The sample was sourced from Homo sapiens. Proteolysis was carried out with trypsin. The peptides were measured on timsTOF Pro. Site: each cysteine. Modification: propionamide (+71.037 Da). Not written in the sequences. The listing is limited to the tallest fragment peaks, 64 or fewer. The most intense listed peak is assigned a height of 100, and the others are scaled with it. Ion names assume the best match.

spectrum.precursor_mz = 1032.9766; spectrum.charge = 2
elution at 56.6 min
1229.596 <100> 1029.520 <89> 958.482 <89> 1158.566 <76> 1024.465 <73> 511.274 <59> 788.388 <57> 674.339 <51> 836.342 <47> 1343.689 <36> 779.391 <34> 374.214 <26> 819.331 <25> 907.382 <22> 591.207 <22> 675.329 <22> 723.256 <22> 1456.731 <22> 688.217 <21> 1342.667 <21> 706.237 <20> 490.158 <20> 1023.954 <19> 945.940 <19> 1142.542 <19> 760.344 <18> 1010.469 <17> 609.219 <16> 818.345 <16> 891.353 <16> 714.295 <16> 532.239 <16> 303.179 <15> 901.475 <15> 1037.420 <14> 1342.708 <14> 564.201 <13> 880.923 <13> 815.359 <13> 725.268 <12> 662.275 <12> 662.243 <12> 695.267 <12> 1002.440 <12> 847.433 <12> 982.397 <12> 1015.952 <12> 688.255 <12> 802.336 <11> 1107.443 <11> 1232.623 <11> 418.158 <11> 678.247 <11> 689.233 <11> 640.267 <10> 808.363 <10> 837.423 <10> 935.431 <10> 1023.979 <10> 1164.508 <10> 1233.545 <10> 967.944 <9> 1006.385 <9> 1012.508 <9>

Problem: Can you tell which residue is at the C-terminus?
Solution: Arginine, written R.

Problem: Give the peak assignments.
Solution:
- y2, 303.18
- y3, 374.21
- internal SDTN, 418.16
- b5-H2O, 490.16
- y4, 511.27
- b6-H2O, 591.21
- b6, 609.22
- y5, 674.34
- a7, 695.27
- b7-NH3, 706.24
- b7, 723.26
- y14^2+, 779.39
- y6, 788.39
- b8-H2O, 818.35
- b8-NH3, 819.33
- b8, 836.34
- y7, 901.48
- b9, 907.38
- y17^2+, 945.94
- y8, 958.48
- y9-NH3, 1012.51
- p-H2O^2+, 1023.98
- p-NH3^2+, 1024.47
- y9, 1029.52
- b11, 1107.44
- y10, 1158.57
- y11, 1229.60
- y12, 1342.67
- y13, 1456.73

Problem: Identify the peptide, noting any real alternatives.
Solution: SSMSDTNLAEAGLNYHAQR
Confidence: secure
Lower-ranked matches: nothing close

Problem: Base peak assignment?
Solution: Ion y11 is the peak at m/z 1229.596: the last 11 residues (AEAGLNYHAQR), charge 1+.

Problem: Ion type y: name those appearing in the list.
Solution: y2, y3, y4, y5, y6, y7, y8, y9, y10, y11, y12, y13, y14 and y17.

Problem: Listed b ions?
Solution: b6, b7, b8, b9 and b11.

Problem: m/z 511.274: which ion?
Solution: That's y4 at m/z 511.274, in other words the last 4 residues (HAQR), charge 1+.